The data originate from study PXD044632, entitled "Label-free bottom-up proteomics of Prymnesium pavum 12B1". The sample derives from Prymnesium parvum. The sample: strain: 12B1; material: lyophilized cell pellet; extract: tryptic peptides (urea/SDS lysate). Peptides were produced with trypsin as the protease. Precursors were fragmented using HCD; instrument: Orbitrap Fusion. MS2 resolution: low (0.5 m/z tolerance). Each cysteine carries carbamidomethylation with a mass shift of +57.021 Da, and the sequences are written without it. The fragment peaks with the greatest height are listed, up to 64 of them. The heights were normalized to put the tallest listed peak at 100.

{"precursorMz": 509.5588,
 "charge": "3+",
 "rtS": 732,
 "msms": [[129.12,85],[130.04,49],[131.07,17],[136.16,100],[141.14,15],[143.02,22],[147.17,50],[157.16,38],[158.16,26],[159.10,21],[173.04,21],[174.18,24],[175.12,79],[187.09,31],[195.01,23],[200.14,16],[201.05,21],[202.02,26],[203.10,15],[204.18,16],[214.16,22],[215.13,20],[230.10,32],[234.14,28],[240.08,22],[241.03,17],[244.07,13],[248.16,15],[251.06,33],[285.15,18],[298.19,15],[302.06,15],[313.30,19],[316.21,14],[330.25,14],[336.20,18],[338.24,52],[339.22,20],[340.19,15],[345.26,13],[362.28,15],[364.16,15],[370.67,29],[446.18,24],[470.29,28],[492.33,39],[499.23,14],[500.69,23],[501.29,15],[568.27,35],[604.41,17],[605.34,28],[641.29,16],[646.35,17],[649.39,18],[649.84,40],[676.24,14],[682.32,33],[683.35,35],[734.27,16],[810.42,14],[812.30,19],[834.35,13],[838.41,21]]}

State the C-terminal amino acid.
The residue is arginine (R).

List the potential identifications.
TQGEDGEKNTEYR - 0.99

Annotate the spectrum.
175.12 is y1; 338.24 is y2; 234.14 is y3++; 568.27 is y4; 682.32 is y5; 810.42 is y6; 470.29 is y7++; 499.23 is y8++; 649.39 is y11++; 230.10 is b2; 157.16 is y1-H2O; 136.16 is Y immonium

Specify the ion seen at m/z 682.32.
The peak at m/z 682.32 comes from y5, that is, the last 5 residues (NTEYR), charge 1+.